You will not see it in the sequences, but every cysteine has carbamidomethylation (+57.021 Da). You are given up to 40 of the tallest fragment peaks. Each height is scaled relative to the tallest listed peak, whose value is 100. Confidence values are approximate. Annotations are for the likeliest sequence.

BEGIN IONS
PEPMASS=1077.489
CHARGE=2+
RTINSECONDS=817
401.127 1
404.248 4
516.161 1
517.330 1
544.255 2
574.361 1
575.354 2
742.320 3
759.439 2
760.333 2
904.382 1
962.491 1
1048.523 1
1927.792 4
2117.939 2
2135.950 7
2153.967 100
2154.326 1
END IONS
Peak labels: 2153.967 is precursor; 404.248 is y4; 1927.792 is y20; 742.320 is b7-H2O; 759.439 is y8; 760.333 is b7; 544.255 is b5; 904.382 is b9; 1048.523 is y11; 517.330 is y5; 574.361 is y6
Peptide call: ILDDSSEGSDSSSDNAGLGLSK
Confidence in the match: probable
Could also be: nothing close
Explained intensity: 89%
Source protein: ATP-dependent permease PDR15 (PDR15, Q04182)
Taxon: Saccharomyces cerevisiae
Precursor neutral mass: 2152.963 Da
Order taken from the database: D3-S5, S6-E7, G8-S9, D10-S11, S12-D14, N15-A16, G19-K22

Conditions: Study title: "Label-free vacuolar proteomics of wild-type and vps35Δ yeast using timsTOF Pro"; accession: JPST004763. The sample was prepared from Saccharomyces cerevisiae. Vacuoles were isolated from wild-type and vps35 deletion Saccharomyces cerevisiae grown to stationary phase and analysed by label-free proteomics. The aim was to identify retromer cargoes that accumulate in vacuoles when the retromer subunit Vps35 is missing. Sample conditions: strain: BY4741; material: isolated vacuoles; genotype: vps35 deletion; time: stationary phase. Digestion of the proteins employed trypsin. The experiment used timsTOF Pro as its mass spectrometer.